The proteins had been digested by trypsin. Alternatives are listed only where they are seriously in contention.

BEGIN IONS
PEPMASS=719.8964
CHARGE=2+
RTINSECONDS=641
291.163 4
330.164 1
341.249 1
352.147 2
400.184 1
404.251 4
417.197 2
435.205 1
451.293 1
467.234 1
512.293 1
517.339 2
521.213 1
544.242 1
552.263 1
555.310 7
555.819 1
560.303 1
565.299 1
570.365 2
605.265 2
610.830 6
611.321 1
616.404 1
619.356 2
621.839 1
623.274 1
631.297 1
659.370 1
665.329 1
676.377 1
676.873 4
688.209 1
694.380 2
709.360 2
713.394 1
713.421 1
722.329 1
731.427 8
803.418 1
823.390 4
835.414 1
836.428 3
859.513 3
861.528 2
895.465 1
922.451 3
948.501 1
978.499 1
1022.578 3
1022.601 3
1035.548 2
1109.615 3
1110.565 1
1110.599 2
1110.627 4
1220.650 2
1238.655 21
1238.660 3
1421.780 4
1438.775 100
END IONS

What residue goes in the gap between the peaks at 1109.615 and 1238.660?
The observed gap, 129.045, agrees with the residue mass of glutamate (E), 129.043.

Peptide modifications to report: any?
No modifications to list.

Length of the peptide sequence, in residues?
The peptide is 13 residues long.

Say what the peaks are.
291.163,y3+
330.164,b3+
404.251,y4+
417.197,b4+
517.339,y5+
555.310,y10++
610.830,y11-H2O++
611.321,y11-NH3++
616.404,y6+
676.377,y12++
713.421,y7-H2O+
731.427,y7+
823.390,b7+
859.513,y8+
922.451,b8+
1022.578,y9+
1035.548,b9+
1109.615,y10+
1220.650,y11-H2O+
1238.660,y11+
1438.775,parent+

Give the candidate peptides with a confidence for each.
SIESYKDVILGSK
Certainty: 0.99
Close rivals: none found